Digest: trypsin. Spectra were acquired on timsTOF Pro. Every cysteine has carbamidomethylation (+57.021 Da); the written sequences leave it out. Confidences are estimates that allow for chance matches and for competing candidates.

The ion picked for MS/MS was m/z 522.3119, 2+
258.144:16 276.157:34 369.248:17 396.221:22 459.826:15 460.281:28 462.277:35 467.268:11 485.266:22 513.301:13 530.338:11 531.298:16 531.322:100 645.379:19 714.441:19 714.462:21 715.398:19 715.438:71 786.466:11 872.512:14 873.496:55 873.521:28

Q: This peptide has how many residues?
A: Its length is 11 residues.

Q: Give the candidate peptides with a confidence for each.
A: GISAALAAIQ(deam)K
Confidence in the match: 98%
Alternative assignments: none

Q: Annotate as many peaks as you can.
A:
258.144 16 b3
276.157 34 y2
369.248 17 int. LAAI
396.221 22 unknown
459.826 15 unknown
460.281 28 y4
462.277 35 unknown
467.268 11 unknown
485.266 22 unknown
513.301 13 b6
530.338 11 unknown
531.298 16 unknown
531.322 100 y5
645.379 19 unknown
714.441 19 unknown
714.462 21 unknown
715.398 19 unknown
715.438 71 y7
786.466 11 y8
872.512 14 unknown
873.496 55 y9
873.521 28 unknown

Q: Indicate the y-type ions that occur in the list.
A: y2, y4, y5, y7, y8 and y9.